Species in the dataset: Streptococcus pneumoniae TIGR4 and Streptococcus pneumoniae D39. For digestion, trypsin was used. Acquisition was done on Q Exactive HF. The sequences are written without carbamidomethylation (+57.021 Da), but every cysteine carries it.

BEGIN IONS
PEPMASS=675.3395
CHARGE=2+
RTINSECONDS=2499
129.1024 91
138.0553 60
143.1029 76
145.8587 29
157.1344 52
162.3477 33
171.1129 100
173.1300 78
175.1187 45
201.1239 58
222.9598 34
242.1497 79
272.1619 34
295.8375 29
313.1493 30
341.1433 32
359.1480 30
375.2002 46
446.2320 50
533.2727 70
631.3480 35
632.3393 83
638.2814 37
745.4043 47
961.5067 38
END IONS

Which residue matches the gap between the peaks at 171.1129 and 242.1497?
That is a gap of 71.0368, so it matches alanine (A) (residue mass 71.0371).

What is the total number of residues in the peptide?
A total of 13 residues.

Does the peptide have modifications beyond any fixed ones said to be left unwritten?
Yes, it carries oxidation on M4.

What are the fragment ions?
- 375.2002: y3+
- 446.2320: y4+
- 533.2727: y5+
- 632.3393: y6+
- 961.5067: y9+
- 171.1129: b2+
- 242.1497: b3+
- 129.1024: y1-H2O+

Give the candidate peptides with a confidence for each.
VAAM(ox)SEIVSANNK [confident, 99%]

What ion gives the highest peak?
That peak, m/z 171.1129, is b2+: the first 2 residues (VA), charge 1+.

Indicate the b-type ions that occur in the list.
b2 and b3.

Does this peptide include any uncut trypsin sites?
No.

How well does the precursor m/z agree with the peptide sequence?
The calculated value is m/z 675.3401, and the resulting error is -0.9 ppm.